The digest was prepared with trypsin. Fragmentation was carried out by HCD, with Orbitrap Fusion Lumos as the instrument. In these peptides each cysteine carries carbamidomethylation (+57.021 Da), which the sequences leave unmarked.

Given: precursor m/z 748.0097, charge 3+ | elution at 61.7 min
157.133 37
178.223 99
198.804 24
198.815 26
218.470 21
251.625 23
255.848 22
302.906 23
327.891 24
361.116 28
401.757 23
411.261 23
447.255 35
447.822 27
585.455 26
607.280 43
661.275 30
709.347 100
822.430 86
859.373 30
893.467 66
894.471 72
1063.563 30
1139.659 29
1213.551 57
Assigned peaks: 709.347 (y6+); 822.430 (y7+); 894.471 (y8+ M+1); 893.467 (y8+); 447.255 (y4+); 1063.563 (y10+); 859.373 (b7+)
Candidate: DGIYHCICCGLALFDAQTK, probability 0.90
Mods: only the fixed ones; Molecular formula: C96H148N26O30S3; Precursor error: +2.5 ppm; Explained intensity: 42%; Backbone bonds with an ion: 6 of 18; Stretches of unproven order: D1-I7, G10-L11, F14-D15, A16-K19